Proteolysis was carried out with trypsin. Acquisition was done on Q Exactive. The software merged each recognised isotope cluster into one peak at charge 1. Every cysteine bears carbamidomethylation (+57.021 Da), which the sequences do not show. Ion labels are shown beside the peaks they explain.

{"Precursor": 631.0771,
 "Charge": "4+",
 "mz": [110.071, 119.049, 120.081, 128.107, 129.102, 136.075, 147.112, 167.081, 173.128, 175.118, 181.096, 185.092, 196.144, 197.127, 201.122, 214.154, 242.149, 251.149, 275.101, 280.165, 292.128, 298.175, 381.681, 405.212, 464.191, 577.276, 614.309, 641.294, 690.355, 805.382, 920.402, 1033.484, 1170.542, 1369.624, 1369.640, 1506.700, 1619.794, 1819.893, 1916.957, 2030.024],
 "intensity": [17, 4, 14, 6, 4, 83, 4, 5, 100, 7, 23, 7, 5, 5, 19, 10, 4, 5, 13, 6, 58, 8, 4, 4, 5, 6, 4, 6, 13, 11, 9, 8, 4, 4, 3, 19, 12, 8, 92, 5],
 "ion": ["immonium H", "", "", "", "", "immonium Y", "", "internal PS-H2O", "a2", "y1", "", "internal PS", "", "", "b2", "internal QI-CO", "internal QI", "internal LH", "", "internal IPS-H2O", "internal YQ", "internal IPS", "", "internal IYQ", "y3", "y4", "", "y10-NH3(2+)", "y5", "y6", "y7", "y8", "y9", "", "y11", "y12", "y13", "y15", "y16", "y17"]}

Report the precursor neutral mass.
First m/z − 1.00728, then × 4: 2520.279 Da.

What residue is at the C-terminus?
That is arginine (R).

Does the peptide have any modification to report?
No, there is none to report.

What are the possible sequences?
SIYQIPSILHAQHLDDLICER
Confidence: 0.99

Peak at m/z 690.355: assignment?
The annotation at m/z 690.355 is y5, which stands for the last 5 residues (LICER), charge 1+.

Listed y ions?
y1, y3, y4, y5, y6, y7, y8, y9, y11, y12, y13, y15, y16 and y17.